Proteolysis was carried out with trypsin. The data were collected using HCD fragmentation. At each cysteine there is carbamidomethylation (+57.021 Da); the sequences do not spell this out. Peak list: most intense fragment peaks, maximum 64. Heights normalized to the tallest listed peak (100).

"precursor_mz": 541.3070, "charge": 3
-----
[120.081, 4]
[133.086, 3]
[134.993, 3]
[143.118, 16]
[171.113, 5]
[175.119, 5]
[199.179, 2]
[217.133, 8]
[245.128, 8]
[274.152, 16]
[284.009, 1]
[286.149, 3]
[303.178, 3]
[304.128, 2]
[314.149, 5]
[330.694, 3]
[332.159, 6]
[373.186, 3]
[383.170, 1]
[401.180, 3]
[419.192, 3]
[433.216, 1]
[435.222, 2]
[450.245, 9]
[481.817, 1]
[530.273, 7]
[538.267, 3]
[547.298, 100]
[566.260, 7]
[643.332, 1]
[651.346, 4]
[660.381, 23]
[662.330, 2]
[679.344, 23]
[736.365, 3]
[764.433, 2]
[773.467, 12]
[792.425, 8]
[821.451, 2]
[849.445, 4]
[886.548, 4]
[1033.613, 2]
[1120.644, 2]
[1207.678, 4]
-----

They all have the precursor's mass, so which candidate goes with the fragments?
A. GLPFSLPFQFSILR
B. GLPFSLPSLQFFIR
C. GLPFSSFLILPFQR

C
Ion matches (b and y): 4 for A, 4 for B and 15 for C.

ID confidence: 99%
Peak assignments:
  120.081 imm. F
  143.118 a(2)
  171.113 b(2)
  175.119 y(1)
  217.133 internal PF-CO
  245.128 internal PF
  274.152 y(4) 2+
  286.149 y(2)-NH3
  303.178 y(2)
  314.149 internal PFS-H2O
  330.694 y(5) 2+
  332.159 internal PFS
  373.186 internal PFQ
  419.192 internal PFSS
  433.216 y(3)-NH3
  435.222 internal SSFL
  450.245 y(3)
  530.273 y(4)-NH3
  547.298 y(4)
  566.260 internal PFSSF
  660.381 y(5)
  679.344 internal PFSSFL
  736.365 b(7)
  773.467 y(6)
  821.451 a(8)
  849.445 b(8)
  886.548 y(7)
  1033.613 y(8)
  1120.644 y(9)
  1207.678 y(10)